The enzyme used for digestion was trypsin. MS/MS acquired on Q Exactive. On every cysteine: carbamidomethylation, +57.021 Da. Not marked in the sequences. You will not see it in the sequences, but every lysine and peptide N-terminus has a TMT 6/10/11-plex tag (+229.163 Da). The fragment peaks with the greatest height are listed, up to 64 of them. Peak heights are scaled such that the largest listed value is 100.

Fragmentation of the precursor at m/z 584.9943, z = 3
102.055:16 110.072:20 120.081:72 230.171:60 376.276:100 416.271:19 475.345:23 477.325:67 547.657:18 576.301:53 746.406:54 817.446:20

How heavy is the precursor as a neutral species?
A neutral mass of 1751.961 Da follows from (m/z − 1.00728) × 3.

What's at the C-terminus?
It is lysine (K).

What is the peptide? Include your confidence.
SVCLGAQSIMTK (0.99)

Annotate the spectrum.
* 230.171 = cleaved tag
* 376.276 = y1
* 416.271 = b2
* 477.325 = y2
* 576.301 = b3
* 746.406 = b5
* 817.446 = b6

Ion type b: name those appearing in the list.
b2, b3, b5 and b6.

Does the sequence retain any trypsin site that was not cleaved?
The peptide contains none.

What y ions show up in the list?
y1 and y2.